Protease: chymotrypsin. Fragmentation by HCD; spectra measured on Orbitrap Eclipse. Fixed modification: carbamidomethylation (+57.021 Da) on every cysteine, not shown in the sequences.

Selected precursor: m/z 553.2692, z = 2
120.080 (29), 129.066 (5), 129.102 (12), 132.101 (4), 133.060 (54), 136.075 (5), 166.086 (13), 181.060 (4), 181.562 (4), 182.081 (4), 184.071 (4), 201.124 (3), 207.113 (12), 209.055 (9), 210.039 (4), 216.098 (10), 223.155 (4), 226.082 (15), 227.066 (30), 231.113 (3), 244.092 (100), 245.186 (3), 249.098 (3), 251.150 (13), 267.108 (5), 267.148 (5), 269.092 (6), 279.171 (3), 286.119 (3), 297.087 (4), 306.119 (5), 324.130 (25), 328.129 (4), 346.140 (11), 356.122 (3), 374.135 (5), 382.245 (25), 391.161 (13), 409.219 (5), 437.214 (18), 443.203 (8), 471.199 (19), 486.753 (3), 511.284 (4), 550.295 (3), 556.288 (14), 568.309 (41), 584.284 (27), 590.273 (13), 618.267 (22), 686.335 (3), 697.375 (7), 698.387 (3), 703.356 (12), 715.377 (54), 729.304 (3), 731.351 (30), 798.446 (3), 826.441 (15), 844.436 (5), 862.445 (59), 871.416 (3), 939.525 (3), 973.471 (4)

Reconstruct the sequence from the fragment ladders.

The neutral mass is 1104.524 Da for the 2+ precursor at m/z 553.2692.

y ladder as read from the C-terminus, with water plus a proton (19.018) as the base:
y1 132.101: +113.083 = L/I
y2 245.186: +113.085 = L/I
y3 382.245: +137.059 = H
y4 511.284: +129.039 = E
y5 568.309: +57.025 = G
y6 715.377: +147.068 = F
y7 862.445: +147.068 = F
From the last y ion to the whole peptide (MH+): 243.09 = perhaps D + Q, or E + N, or G + W (order unknown)

Beginning at a proton (1.007), read the b ions from the N-terminus:
b2 244.092: +243.085 = perhaps D + Q, or E + N, or G + W (order unknown)
b3 391.161: +147.069 = F

These steps get as far as <gap 243.085>FFGEHLL, leaving the gaps open. L = Leu or Ile.

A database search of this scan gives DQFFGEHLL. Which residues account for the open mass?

243.085 Da is DQ, whose residues add up to 243.086.
Calculated mass 1104.524 Da; observed 1104.524 Da.

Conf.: very strong
Interpreted peaks: 120.08 (immonium F) | 132.10 (y1) | 216.10 (a2) | 223.16 (internal HL-CO) | 226.08 (b2-H2O) | 227.07 (b2-NH3) | 244.09 (b2) | 245.19 (y2) | 249.10 (internal EH-H2O) | 251.15 (internal HL) | 267.11 (internal EH) | 306.12 (internal GEH-H2O) | 324.13 (internal GEH) | 374.14 (b3-NH3) | 382.25 (y3) | 391.16 (b3) | 437.21 (internal GEHL) | 471.20 (internal FGEH) | 486.75 (y8-H2O²⁺) | 511.28 (y4) | 550.30 (y5-H2O) | 568.31 (y5) | 715.38 (y6) | 844.44 (y7-H2O) | 862.45 (y7) | 973.47 (y8-NH3)